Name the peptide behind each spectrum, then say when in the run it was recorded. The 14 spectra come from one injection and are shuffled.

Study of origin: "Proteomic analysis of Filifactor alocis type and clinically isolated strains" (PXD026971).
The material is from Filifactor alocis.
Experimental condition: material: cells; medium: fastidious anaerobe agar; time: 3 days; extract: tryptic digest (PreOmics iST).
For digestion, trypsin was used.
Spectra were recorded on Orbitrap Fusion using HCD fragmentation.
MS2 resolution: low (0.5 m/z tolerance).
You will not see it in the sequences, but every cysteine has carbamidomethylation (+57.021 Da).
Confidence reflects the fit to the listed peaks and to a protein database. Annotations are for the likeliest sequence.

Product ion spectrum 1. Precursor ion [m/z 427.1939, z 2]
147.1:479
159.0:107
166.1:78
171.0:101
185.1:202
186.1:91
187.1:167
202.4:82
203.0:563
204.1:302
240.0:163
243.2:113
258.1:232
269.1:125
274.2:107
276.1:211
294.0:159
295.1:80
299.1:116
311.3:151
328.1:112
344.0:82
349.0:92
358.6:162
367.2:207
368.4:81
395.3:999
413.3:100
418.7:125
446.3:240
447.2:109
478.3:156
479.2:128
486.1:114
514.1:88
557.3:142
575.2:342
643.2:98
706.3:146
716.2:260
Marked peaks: y1+ = 147.1, y2-H2O+ = 258.1, y2+ = 276.1, y4+ = 446.3, y5-H2O+ = 557.3, y5+ = 575.2, y6+ = 706.3
Putative IDs:
1. M(+15.99)MEGIEK, highly likely, 95%
RT: 24.3 min

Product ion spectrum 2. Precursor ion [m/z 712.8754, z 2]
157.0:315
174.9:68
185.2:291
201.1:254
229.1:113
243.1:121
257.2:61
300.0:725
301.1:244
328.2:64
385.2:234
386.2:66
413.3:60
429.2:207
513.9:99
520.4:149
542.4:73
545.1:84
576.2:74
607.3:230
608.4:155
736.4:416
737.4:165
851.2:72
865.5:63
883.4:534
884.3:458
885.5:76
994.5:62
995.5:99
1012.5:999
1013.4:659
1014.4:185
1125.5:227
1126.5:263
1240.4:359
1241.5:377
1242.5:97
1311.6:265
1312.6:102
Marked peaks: a2+ = 157.0, y1+ = 174.9, b2+ = 185.2, y2-NH3+ = 257.2, b3+ = 300.0, a4+ = 385.2, b4+ = 413.3, y4+ = 520.4, b5+ = 542.4, y5+ = 607.3, y6+ = 736.4, y6+ isotope = 737.4, y7-H2O+ = 865.5, y7+ = 883.4, y8-H2O+ = 994.5, y8-NH3+ = 995.5, y8+ = 1012.5, y8+ isotope = 1013.4, y9+ = 1125.5, y10+ = 1240.4, y11+ = 1311.6, y11+ isotope = 1312.6
Putative IDs:
1. IADIEFESFVVR, almost certain, 99%
RT: 86.8 min

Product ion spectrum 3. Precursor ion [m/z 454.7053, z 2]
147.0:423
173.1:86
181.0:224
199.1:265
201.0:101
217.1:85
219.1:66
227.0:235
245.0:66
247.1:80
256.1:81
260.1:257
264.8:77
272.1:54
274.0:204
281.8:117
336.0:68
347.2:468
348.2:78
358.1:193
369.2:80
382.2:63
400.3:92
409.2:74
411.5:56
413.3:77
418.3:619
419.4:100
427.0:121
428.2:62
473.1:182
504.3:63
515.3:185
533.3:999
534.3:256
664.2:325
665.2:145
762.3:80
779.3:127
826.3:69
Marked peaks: y1+ = 147.0, a2+ = 217.1, b2-H2O+ = 227.0, b2+ = 245.0, y2+ = 260.1, y3+ = 347.2, b3-H2O+ = 358.1, y4+ = 418.3, y4+ isotope = 419.4, b4-H2O+ = 473.1, y5-H2O+ = 515.3, y5+ = 533.3, y5+ isotope = 534.3, y6+ = 664.2, y6+ isotope = 665.2, b7+ or y7-NH3+ = 762.3, y7+ = 779.3
Putative IDs:
1. EDMDASLK, almost certain, 99%
RT: 34.3 min

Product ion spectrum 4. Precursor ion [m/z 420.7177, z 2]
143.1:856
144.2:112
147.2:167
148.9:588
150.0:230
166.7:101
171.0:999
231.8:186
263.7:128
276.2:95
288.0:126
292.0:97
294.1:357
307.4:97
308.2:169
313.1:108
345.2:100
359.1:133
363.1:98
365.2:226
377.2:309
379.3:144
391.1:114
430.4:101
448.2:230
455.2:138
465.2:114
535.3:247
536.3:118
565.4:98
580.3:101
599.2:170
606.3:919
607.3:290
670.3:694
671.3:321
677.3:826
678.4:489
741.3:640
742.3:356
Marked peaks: a2+ = 143.1, y1+ = 147.2, b2+ = 171.0, y2-H2O+ = 276.2, y2+ = 294.1, y3+ = 365.2, a5+ = 448.2, y5+ = 599.2, y6+ = 670.3, y6+ isotope = 671.3, y7+ = 741.3, y7+ isotope = 742.3
Putative IDs:
1. VAASM(+15.99)AFK, almost certain, 99%
RT: 26.5 min

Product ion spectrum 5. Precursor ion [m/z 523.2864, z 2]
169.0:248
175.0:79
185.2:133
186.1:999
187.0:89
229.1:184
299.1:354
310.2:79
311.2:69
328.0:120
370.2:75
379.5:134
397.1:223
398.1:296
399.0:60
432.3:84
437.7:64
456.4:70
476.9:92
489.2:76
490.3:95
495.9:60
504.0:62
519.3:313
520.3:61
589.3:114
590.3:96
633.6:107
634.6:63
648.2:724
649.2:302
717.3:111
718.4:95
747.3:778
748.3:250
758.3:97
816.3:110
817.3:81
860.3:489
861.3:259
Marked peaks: b2-NH3+ = 169.0, y1+ = 175.0, b2+ = 186.1, b3+ = 299.1, a4+ = 370.2, b4+ = 398.1, b4+ isotope = 399.0, y4+ = 432.3, y5+ = 519.3, y5+ isotope = 520.3, y6+ = 648.2, y6+ isotope = 649.2, y7+ = 747.3, y7+ isotope = 748.3, y8+ = 860.3, y8+ isotope = 861.3
Putative IDs:
1. GQLVESTVGR, almost certain, 99%
RT: 36.5 min

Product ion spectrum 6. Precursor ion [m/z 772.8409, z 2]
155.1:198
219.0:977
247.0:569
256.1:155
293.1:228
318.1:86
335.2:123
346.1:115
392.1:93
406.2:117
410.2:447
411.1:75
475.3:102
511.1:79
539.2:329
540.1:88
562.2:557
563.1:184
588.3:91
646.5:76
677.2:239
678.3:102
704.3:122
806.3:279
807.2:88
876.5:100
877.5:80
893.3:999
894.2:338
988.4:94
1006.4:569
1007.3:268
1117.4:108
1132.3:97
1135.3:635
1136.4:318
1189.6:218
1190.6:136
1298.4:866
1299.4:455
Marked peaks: a2+ = 219.0, b2+ = 247.0, y2-NH3+ = 318.1, y2+ = 335.2, b3-H2O+ = 392.1, b3+ = 410.2, b3+ isotope = 411.1, a4+ = 511.1, b4+ = 539.2, b4+ isotope = 540.1, y5+ = 562.2, y5+ isotope = 563.1, y6+ = 677.2, y6+ isotope = 678.3, y7+ = 806.3, y7+ isotope = 807.2, y8+ = 893.3, y8+ isotope = 894.2, y9-H2O+ = 988.4, y9+ = 1006.4, y9+ isotope = 1007.3, y10-H2O+ = 1117.4, y10+ = 1135.3, y10+ isotope = 1136.4, y11+ = 1298.4, y11+ isotope = 1299.4
Putative IDs:
1. M(+15.99)VYELSEDGAVCR, almost certain, 99%
RT: 53.4 min

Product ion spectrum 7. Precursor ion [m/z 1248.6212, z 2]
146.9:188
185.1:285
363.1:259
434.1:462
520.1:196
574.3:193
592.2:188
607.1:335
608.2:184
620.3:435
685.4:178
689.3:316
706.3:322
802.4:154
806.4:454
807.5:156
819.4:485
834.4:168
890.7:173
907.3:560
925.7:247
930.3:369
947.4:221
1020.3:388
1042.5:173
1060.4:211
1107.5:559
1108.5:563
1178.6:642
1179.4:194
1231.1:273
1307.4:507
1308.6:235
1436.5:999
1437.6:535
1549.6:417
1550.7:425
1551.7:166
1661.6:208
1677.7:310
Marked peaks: y1+ = 146.9, a2+ = 185.1, y3+ = 363.1, y4+ = 434.1, b5-H2O+ = 574.3, b5+ = 592.2, y6+ = 620.3, b6-NH3+ = 689.3, b6+ = 706.3, b7-NH3+ = 802.4, y8+ = 806.4, y8+ isotope = 807.5, b7+ = 819.4, y9+ = 907.3, b8-NH3+ = 930.3, b8+ = 947.4, y10+ = 1020.3, b9-H2O+ = 1042.5, b9+ = 1060.4, y11+ = 1107.5, y12+ = 1178.6, y12+ isotope = 1179.4, y13+ = 1307.4, y13+ isotope = 1308.6, y14+ = 1436.5, y14+ isotope = 1437.6, y15+ = 1549.6, y15+ isotope = 1550.7, y16+ = 1677.7
Putative IDs:
1. LVESYNLQIEEASLTGESVASEK, almost certain, 99%
RT: 81.2 min

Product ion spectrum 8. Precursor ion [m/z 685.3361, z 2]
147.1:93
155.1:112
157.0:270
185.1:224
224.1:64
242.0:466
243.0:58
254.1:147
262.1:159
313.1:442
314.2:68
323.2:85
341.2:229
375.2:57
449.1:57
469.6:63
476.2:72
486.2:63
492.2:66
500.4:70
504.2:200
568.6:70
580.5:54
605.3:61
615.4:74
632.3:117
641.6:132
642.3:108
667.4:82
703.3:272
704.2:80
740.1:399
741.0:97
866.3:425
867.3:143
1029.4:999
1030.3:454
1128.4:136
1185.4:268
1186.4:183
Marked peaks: y1+ = 147.1, a2+ = 157.0, b2+ = 185.1, b3-H2O+ = 224.1, b3+ = 242.0, y2+ = 262.1, a4+ = 313.1, b4-H2O+ = 323.2, b4+ = 341.2, y3+ = 375.2, a5+ = 476.2, b5+ or y4+ = 504.2, y5-NH3+ = 615.4, y5+ = 632.3, y11++ = 641.6, b6+ = 667.4, y6+ = 703.3, y6+ isotope = 704.2, y7+ = 866.3, y7+ isotope = 867.3, y8+ = 1029.4, y8+ isotope = 1030.3, y9+ = 1128.4, y10+ = 1185.4, y10+ isotope = 1186.4
Putative IDs:
1. SPGVYYAQEIDK, almost certain, 99%
RT: 52.5 min

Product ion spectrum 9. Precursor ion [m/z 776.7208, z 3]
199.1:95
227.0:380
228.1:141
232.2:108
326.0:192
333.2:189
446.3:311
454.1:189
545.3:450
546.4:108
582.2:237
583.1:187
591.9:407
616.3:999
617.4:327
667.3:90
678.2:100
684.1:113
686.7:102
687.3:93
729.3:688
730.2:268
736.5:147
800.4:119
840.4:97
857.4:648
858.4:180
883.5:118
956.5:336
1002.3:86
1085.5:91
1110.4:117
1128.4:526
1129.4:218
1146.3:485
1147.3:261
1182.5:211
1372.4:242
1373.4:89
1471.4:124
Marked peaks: y2+ or b4++ = 232.2, y3+ = 333.2, y4+ = 446.3, y5+ = 545.3, y5+ isotope = 546.4, b5-H2O+ = 582.2, y11++ = 591.9, y6+ = 616.3, y6+ isotope = 617.4, b13-H2O++ or b13-NH3++ = 678.2, b13++ = 686.7, y7+ = 729.3, y7+ isotope = 730.2, b14++ = 736.5, y16++ or b15++ = 800.4, y8-NH3+ = 840.4, y8+ = 857.4, y8+ isotope = 858.4, b17-H2O++ = 883.5, y9+ = 956.5, b9+ = 1002.3, y10+ = 1085.5, b11+ = 1146.3, b11+ isotope = 1147.3, y11+ = 1182.5, b13+ = 1372.4, b13+ isotope = 1373.4, b14+ = 1471.4
Putative IDs:
1. EYAVHEGDTGSPEVQIAVLTGR, almost certain, 99%
RT: 71.3 min

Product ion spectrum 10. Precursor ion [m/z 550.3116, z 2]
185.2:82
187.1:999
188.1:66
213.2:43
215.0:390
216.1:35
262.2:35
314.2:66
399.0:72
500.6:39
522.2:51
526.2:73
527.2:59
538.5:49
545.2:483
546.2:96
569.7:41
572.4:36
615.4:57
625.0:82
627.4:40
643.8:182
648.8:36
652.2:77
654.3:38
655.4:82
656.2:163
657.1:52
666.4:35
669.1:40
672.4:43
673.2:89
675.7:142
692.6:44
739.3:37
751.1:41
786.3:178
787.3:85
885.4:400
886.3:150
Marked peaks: a2+ = 187.1, b2+ = 215.0, y2+ = 262.2, b3+ = 314.2, y4+ = 545.2, y4+ isotope = 546.2, b6+ = 652.2, y5-NH3+ = 656.2, y5-NH3+ isotope = 657.1, y5+ = 673.2, y6+ = 786.3, y6+ isotope = 787.3, y7+ = 885.4, y7+ isotope = 886.3
Putative IDs:
1. TIVIQPWDK, almost certain, 99%
RT: 64.2 min

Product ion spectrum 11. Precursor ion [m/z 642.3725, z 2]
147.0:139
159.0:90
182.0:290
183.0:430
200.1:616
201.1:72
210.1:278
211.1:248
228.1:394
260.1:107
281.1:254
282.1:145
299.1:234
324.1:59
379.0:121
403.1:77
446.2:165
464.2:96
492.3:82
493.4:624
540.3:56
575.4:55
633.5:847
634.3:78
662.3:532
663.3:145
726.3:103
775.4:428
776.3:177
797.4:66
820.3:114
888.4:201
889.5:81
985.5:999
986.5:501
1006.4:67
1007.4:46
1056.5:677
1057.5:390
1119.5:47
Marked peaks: y1+ = 147.0, imm(W) = 159.0, a2+ = 200.1, b2-H2O+ = 210.1, b2+ = 228.1, y2+ = 260.1, b3-H2O+ = 281.1, b3+ = 299.1, b4-NH3+ = 379.0, y3+ = 446.2, b5-NH3+ = 492.3, y8++ = 493.4, y4+ = 575.4, prec-H2O++ = 633.5, y5+ = 662.3, y5+ isotope = 663.3, y6+ = 775.4, y6+ isotope = 776.3, b8-H2O+ = 820.3, y7+ = 888.4, y7+ isotope = 889.5, y8+ = 985.5, y8+ isotope = 986.5, b9-H2O+ = 1006.4, y9+ = 1056.5, y9+ isotope = 1057.5, b10-H2O+ = 1119.5
Putative IDs:
1. QVAPLISEWLK, almost certain, 99%
RT: 88.3 min

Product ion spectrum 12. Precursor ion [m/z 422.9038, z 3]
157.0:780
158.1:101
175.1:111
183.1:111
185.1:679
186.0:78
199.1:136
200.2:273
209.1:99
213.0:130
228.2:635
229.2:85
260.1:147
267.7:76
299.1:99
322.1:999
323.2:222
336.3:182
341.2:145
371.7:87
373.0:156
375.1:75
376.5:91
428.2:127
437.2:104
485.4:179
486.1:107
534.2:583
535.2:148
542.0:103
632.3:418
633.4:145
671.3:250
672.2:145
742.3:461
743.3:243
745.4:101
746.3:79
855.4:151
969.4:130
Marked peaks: y1-H2O+ or a2+ = 157.0, y1+ = 175.1, b2+ = 185.1, y4++ = 267.7, b6++ = 299.1, y2+ = 322.1, y5++ = 336.3, y6++ = 371.7, y7++ = 428.2, y3+ = 437.2, y8++ = 485.4, y4+ = 534.2, y4+ isotope = 535.2, y9++ = 542.0, y5+ = 671.3, y5+ isotope = 672.2, y6+ = 742.3, y6+ isotope = 743.3, y7+ = 855.4, y8+ = 969.4
Putative IDs:
1. ALINIAHPDFR, almost certain, 99%
RT: 62.5 min

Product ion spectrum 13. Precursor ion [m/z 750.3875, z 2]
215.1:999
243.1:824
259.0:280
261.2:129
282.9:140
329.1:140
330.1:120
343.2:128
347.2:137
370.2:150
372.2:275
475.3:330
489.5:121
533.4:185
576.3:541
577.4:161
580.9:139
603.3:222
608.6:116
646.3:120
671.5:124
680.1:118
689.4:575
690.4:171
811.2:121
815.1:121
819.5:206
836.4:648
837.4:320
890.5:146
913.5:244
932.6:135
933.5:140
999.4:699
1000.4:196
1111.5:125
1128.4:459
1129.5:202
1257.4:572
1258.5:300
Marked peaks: a2+ = 215.1, b2+ = 243.1, y3-H2O+ = 329.1, y3+ = 347.2, b3+ = 372.2, y4+ = 475.3, y5+ = 576.3, y5+ isotope = 577.4, b5-H2O+ = 646.3, y6+ = 689.4, y6+ isotope = 690.4, b6+ = 811.2, y7-NH3+ = 819.5, y7+ = 836.4, y7+ isotope = 837.4, y8+ = 999.4, y8+ isotope = 1000.4, y9-NH3+ = 1111.5, y9+ = 1128.4, y9+ isotope = 1129.5, y10+ = 1257.4, y10+ isotope = 1258.5
Putative IDs:
1. LEEEYFLTQLSK, almost certain, 99%
RT: 80.4 min

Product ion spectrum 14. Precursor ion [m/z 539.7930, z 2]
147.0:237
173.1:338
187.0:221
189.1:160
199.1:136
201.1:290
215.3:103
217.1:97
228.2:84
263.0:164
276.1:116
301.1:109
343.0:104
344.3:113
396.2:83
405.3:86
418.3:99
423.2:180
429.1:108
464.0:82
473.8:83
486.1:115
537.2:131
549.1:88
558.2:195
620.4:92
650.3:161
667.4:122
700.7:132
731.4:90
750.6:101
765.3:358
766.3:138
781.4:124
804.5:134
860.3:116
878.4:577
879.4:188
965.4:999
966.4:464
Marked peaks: y1+ = 147.0, a2+ = 173.1, b2+ = 201.1, y2+ = 276.1, y3+ = 423.2, b4+ = 429.1, y4+ = 537.2, y5+ = 650.3, y6+ = 765.3, y6+ isotope = 766.3, y7+ = 878.4, y7+ isotope = 879.4, y8+ = 965.4, y8+ isotope = 966.4
Putative IDs:
1. ISLDLNFEK, almost certain, 99%
RT: 74.8 min